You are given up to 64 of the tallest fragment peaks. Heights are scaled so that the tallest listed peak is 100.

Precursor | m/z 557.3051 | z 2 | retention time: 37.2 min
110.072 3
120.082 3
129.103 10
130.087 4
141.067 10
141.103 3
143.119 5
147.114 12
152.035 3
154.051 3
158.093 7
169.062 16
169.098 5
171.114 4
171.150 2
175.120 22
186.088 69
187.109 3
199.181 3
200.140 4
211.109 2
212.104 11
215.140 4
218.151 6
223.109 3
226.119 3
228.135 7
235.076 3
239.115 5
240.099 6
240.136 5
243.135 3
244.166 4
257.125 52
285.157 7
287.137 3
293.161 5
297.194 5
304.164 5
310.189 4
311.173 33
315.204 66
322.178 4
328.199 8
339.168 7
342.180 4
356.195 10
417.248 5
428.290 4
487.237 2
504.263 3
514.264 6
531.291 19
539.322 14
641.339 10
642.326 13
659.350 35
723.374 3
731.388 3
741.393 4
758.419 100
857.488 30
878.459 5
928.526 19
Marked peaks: 758.419 y6 | 186.088 b2 | 257.125 b3 | 659.350 y5 | 857.488 y7 | 175.120 y1 | 928.526 y8 | 531.291 y4 | 169.062 b2-NH3 | 642.326 y5-NH3 | 641.339 y5-H2O | 356.195 b4 | 328.199 a4 | 158.093 a2 | 228.135 int. VQ | 285.157 int. NAV | 339.168 b4-NH3 | 240.099 b3-NH3 | 514.264 y4-NH3 | 304.164 y2 | 143.119 int. AV-CO | 239.115 b3-H2O | 417.248 y3 | 215.140 int. LE-CO | 741.393 y6-NH3 | 200.140 int. VQ-CO | 342.180 int. VQN | 171.114 int. AV | 243.135 int. LE | 287.137 y2-NH3
ID: ANAVVQNLER
Certainty: firm
Other candidates: none
PTMs: none
Monoisotopic mass: 1112.5938 Da
Precursor error: +1.6 ppm
Protein match: Serine/threonine-protein phosphatase 6 regulatory subunit 2 (PPP6R2, O75170)
Residues: 484-493
Species: Homo sapiens
Neutral mass: 1112.596 Da
Residues the ladder does not order: A1-N2

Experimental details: Sample origin: Homo sapiens. For these spectra the fragmentation method was HCD.